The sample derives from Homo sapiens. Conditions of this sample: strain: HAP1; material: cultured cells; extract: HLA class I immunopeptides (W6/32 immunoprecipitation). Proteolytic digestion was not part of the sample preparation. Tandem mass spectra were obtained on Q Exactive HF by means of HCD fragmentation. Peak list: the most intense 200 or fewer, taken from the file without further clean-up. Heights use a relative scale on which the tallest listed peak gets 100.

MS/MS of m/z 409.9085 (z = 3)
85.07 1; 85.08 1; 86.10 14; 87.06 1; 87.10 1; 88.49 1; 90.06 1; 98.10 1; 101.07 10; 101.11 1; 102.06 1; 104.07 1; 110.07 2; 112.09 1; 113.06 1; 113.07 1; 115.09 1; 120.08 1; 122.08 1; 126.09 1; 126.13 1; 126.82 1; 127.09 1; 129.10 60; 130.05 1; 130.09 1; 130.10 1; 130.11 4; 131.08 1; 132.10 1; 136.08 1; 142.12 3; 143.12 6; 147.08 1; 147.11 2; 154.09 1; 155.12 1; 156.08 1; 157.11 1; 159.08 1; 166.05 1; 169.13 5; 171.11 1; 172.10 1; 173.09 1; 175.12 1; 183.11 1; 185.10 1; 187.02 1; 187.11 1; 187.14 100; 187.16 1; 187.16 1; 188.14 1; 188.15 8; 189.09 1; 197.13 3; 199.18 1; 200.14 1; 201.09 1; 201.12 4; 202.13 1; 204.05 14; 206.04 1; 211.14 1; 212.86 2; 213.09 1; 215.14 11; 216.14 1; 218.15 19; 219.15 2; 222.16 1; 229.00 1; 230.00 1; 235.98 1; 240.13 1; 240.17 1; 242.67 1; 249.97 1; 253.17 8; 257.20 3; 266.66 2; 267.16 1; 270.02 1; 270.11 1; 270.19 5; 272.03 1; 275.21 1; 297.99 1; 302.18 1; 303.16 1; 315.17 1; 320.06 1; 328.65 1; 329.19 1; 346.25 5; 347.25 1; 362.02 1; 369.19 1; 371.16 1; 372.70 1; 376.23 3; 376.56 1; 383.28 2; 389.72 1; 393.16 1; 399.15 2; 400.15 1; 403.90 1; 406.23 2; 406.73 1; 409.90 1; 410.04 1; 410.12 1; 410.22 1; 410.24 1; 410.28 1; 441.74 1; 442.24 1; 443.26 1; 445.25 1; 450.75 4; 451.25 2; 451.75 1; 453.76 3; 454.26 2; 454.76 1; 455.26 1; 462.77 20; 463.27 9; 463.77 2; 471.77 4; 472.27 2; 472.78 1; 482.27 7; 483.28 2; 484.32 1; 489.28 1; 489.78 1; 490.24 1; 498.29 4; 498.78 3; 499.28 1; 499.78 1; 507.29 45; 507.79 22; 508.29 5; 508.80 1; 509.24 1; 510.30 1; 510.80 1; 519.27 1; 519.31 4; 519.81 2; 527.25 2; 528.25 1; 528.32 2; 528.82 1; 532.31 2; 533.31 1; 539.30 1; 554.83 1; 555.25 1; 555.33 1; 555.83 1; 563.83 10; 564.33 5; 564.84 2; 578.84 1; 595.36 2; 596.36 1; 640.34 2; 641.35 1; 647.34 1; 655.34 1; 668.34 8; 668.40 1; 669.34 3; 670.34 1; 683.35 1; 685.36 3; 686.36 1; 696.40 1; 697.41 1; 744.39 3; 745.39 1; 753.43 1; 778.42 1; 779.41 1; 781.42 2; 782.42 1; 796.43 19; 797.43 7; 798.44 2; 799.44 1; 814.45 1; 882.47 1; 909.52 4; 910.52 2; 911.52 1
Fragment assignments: [(90.06, "y1 +A"), (218.15, "y2 +K"), (346.25, "y3 +K"), (532.31, "y5 +GE"), (266.66, "y5²⁺"), (647.34, "y6 +D"), (744.39, "y7 +P"), (372.70, "y7²⁺"), (450.75, "y8²⁺ +R"), (507.29, "y9²⁺ +I"), (563.83, "y10²⁺ +L"), (376.23, "y10³⁺"), (215.14, "b2 +TL"), (484.32, "b4 +IR"), (242.67, "b4²⁺"), (696.40, "b6 +PD"), (753.43, "b7 +G"), (882.47, "b8 +E"), (441.74, "b8²⁺"), (200.14, "y2-H2O"), (201.12, "y2-NH3"), (315.17, "y6-H2O²⁺"), (442.24, "y8-NH3²⁺"), (498.29, "y9-H2O²⁺"), (498.78, "y9-NH3²⁺"), (554.83, "y10-H2O²⁺"), (197.13, "b2-H2O"), (187.14, "a2"), (403.90, "parent-H2O³⁺"), (409.90, "parent³⁺"), (213.09, "int(PD)"), (257.20, "int(KK)"), (270.11, "int(PDG)"), (270.19, "int(IR)"), (369.19, "int(RPD)"), (383.28, "int(LIR)"), (399.15, "int(PDGE)"), (443.26, "int(GEKK)"), (482.27, "int(IRPD)"), (527.25, "int(PDGEK)"), (655.34, "int(PDGEKK)"), (86.10, "imm L/I"), (101.11, "imm K"), (102.06, "imm E"), (112.09, "imm R-NH3"), (87.10, "imm L/I 13C"), (202.13, "y2-NH3 13C"), (216.14, "b2 13C"), (219.15, "y2 13C"), (267.16, "y5²⁺ 13C"), (347.25, "y3 13C"), (376.56, "y10³⁺ 13C"), (400.15, "int(PDGE) 13C"), (451.25, "y8²⁺ 13C"), (451.75, "y8²⁺ 13C2"), (483.28, "int(IRPD) 13C"), (499.28, "y9-NH3²⁺ 13C"), (499.78, "y9-NH3²⁺ 13C2"), (507.79, "y9²⁺ 13C"), (508.29, "y9²⁺ 13C2"), (508.80, "y9²⁺ 13C3"), (528.25, "int(PDGEK) 13C"), (533.31, "y5 13C"), (555.33, "y10-H2O²⁺ 13C"), (555.83, "y10-H2O²⁺ 13C2"), (564.33, "y10²⁺ 13C"), (564.84, "y10²⁺ 13C2"), (697.41, "b6 13C"), (745.39, "y7 13C")]
Matches:
1) TLIRPDGEKKA (99%)
Modifications: none | Theoretical neutral mass: 1226.6983 Da | Precursor mass error: +4.4 ppm | Share of listed intensity explained: 53% | Backbone bonds with an ion: 10 of 10 | Precursor neutral mass: 1226.704 Da | Residues the ladder does not order: none